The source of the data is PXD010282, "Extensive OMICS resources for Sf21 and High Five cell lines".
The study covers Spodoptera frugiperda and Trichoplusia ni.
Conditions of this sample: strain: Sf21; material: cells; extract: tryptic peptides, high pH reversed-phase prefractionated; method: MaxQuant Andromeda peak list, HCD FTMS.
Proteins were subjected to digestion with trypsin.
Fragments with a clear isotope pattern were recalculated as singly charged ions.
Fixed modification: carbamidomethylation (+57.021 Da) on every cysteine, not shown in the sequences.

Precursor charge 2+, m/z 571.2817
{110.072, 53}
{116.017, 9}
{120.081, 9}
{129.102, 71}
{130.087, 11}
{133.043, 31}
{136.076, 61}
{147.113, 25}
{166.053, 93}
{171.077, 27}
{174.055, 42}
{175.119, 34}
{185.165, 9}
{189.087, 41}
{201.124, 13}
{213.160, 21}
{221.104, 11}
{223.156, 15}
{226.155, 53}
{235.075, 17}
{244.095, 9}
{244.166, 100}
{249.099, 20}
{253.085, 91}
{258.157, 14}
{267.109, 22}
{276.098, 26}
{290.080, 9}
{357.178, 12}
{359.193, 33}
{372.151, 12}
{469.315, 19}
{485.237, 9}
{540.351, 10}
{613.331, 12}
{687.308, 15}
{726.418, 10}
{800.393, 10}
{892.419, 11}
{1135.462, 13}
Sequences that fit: {"KIQNEIYSM(+15.99)": "99%"}
Modified residues: oxidation on M9 | Share of listed intensity explained: 33% | Protein's organism: Spodoptera frugiperda | Measured neutral mass: 1140.549 Da | Order taken from the database: K1-E5
Assigned peaks: y1 +M(+15.99) (166.053), y2 +S (253.085), b5 (613.331), b6 +I (726.418), y2-CH4SO (189.087), y2-H2O (235.075), internal-NEI (357.178), internal-QNE (372.151), internal-IQNE (485.237), Imm-Y (136.076)